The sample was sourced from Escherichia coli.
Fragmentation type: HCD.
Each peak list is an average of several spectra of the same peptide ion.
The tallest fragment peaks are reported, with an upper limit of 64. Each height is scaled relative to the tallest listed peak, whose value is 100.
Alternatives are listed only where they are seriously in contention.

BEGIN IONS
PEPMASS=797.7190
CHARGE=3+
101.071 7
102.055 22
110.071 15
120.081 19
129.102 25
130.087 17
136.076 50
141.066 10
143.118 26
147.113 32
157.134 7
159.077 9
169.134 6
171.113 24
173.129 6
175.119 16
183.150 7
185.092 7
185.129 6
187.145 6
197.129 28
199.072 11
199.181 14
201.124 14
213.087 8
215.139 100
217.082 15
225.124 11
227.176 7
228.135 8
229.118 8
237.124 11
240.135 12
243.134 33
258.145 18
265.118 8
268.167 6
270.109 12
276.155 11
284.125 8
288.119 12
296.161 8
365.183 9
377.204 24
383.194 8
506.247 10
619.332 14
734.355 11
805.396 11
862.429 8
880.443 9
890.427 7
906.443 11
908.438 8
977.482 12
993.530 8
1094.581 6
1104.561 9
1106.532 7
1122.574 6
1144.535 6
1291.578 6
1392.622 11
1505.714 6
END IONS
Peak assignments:
ion	m/z
a2	215.139
Imm-Y	136.076
b2	243.134
y1	147.113
y1-H2O	129.102
y3	377.204
a1	102.055
y2-H2O	258.145
y1-NH3	130.087
SL internal	201.124
y5	619.332
LL-CO internal	199.181
TAD internal	288.119
TAD-H2O internal	270.109
y9	977.482
b2-H2O	225.124
y8	906.443
y7	805.396
y6	734.355
TY-CO internal	237.124
y2	276.155
y4	506.247
AS-H2O internal	141.066
AS internal	159.077
a9	880.443
b11-H2O	1104.561
b9	908.438
b4-H2O	383.194
DL internal	229.118
TY internal	265.118
b3-H2O	296.161
b9-H2O	890.427
LL internal	227.176
y10	1106.532
LA-CO internal	157.134
LA internal	185.129
b11	1122.574
SL-CO internal	173.129
a11	1094.581
Matches:
  ELASEVGSLLTYEATADLETEK plus a sodium ion in place of a proton (+21.982 Da), site not determined (secure, 99%)